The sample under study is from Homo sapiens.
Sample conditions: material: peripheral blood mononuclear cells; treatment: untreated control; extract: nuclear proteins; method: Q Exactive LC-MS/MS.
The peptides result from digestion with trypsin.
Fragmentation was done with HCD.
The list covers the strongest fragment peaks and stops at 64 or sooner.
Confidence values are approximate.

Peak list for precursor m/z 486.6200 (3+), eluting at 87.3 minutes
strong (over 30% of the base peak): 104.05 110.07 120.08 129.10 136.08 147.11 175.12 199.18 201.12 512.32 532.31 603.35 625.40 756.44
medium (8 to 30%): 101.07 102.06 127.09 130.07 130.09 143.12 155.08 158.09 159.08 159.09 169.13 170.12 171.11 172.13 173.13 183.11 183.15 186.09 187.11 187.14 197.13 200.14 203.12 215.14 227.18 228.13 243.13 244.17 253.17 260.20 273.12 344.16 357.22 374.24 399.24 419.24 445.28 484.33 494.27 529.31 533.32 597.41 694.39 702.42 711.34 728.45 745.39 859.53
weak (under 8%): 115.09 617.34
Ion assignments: 147.11 -> y1 +K, 260.20 -> y2 +I, 374.24 -> y3 +N, 445.28 -> y4 +A, 532.31 -> y5 +S, 603.35 -> y6 +A, 702.42 -> y7 +V, 399.24 -> b3 +LRE, 512.32 -> b4 +I, 625.40 -> b5 +L, 756.44 -> b6 +M, 129.10 -> y1-H2O, 130.09 -> y1-NH3, 253.17 -> b2-NH3, 127.09 -> b2-NH3^2, 484.33 -> a4, 597.41 -> a5, 728.45 -> a6, 273.12 -> int. SAN, 344.16 -> int. ASAN, 102.06 -> E immonium, 104.05 -> M immonium
Peptide: LREILMVASANIK
Match confidence: near certain
Other candidates: none
Mass error: -3.7 ppm
Backbone bonds with an ion: 10 of 12
Protein's organism: Homo sapiens
Precursor neutral mass: 1456.838 Da